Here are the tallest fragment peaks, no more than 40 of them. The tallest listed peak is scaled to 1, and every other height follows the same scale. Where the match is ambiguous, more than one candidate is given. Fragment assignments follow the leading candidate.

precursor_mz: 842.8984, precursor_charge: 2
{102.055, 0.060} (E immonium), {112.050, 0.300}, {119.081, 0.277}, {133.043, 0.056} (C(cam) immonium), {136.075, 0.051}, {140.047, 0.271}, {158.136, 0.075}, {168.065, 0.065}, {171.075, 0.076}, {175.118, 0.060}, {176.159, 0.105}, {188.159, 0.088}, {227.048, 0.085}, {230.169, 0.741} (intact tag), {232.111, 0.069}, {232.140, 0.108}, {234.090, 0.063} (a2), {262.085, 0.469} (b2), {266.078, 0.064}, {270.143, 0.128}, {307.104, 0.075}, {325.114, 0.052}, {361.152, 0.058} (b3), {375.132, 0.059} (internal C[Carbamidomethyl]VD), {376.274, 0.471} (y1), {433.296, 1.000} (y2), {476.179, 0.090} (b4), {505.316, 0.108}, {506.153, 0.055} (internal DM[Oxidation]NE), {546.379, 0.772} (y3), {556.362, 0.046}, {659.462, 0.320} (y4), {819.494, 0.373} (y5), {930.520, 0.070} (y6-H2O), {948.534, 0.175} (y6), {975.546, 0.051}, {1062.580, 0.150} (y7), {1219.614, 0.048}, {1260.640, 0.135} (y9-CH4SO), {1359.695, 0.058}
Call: TC[Carbamidomethyl]VDM[Oxidation]NEC[Carbamidomethyl]ILGK[TMT6plex]
Assignment confidence: 0.99
Next best: none
Modified residues: carbamidomethylation on C2, oxidation on M5, carbamidomethylation on C8 and a TMT 6/10/11-plex tag on K12 | Chemical formula: C65[13C]4H118N17[15N]O24S3 | Calculated mass: 1683.7833 Da | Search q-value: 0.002 | Protein: Uncharacterized protein (NEMVEDRAFT_v1g212, A7SBZ1) | Location: 119-130 | Neutral mass: 1683.782 Da

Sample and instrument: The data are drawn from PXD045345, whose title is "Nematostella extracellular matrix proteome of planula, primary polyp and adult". Taxonomy: Nematostella vectensis. Experimental condition: material: decellularized mesoglea (extracellular matrix). Protease for the digest: trypsin. Measurements were performed with Q Exactive as the instrument.